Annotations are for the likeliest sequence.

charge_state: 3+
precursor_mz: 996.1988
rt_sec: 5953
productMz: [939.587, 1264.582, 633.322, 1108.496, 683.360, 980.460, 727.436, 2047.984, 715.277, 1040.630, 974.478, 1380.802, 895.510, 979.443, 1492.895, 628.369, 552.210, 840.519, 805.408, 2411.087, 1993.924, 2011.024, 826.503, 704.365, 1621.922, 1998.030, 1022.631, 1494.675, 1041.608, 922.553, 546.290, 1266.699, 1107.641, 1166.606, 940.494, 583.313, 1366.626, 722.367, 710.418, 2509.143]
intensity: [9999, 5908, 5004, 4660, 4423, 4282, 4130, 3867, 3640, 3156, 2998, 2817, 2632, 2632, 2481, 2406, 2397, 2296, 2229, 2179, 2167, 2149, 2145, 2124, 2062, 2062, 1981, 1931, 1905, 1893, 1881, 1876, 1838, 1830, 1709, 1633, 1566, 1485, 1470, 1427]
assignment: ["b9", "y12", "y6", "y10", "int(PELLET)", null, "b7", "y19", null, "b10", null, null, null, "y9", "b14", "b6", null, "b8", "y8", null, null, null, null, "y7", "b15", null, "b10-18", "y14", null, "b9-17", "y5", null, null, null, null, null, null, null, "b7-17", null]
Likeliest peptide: VLSTLNVLVTPELLETGVEC[Propionamide]TASNDLGK
Conf.: very strong, 99%
Modified residues: propionamide on C20 | Chemical formula: C129H220N32O46S | Precursor error: +5.5 ppm | Share of listed intensity explained: 60% | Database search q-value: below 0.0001 | Residues the ladder does not order: V1-N6, P11-L14, G17-V18, N24-K28

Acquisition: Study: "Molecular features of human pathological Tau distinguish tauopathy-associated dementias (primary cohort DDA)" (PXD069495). Sample source (organism): Homo sapiens. Experimental condition: material: cerebral cortex; clinical group: Alzheimer disease; extract: sarkosyl-insoluble fraction. Protein cleavage by trypsin. MS/MS acquired on timsTOF Pro.